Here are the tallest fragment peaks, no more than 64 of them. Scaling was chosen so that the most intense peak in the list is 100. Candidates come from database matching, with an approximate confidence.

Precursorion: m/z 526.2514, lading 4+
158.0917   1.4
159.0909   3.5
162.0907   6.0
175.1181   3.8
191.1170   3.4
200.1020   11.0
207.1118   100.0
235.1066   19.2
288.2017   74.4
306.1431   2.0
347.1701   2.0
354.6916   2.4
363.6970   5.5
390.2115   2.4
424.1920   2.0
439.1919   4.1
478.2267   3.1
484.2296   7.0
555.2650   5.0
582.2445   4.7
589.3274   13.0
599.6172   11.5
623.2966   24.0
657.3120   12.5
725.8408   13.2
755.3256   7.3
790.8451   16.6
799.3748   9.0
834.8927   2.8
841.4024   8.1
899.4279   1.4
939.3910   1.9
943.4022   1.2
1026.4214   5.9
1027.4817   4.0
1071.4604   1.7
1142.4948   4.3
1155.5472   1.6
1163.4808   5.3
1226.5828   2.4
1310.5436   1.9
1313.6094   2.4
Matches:
#1 SFAGAAFHSAQWDHSVDLR | very strong, 99%
Modified residues: none
Calculated monoisotopic mass: 2100.9766 Da
Share of listed intensity explained: 81%
Backbone bonds with an ion: 13 of 18
Cleavage: one end was not made by the enzyme
Peak labels:
158.0917  y1-NH3
159.0909  imm(W)
175.1181  y1
200.1020  int. AQ
207.1118  a2
235.1066  b2
288.2017  y2
306.1431  b3
347.1701  int. FAGA
354.6916  y6-H2O^2
363.6970  y6^2
424.1920  int. HSAQ
439.1919  int. DHSV
484.2296  y12^3
589.3274  y5
599.6172  y16^3
623.2966  y17^3
657.3120  y11^2
725.8408  y12^2
799.3748  y13^2
834.8927  y14^2
1027.4817  y8
1155.5472  y9
1226.5828  y10
1313.6094  y11

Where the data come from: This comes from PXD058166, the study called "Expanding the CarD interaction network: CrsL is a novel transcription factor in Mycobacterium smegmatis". Sample origin: Mycolicibacterium smegmatis. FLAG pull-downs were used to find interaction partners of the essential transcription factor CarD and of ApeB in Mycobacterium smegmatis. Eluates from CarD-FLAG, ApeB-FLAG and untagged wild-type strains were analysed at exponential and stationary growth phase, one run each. Sample details: material: cells; genotype: ApeB-FLAG; treatment: anhydrotetracycline induction; dose: 10 ng/mL anhydrotetracycline; time: stationary phase (24 h); medium: Middlebrook 7H9 with 0.2% glycerol and 0.05% Tween 80; extract: anti-FLAG immunoprecipitation eluate. The protease here was trypsin. The spectra come from Orbitrap Fusion Lumos, and fragmentation was by HCD.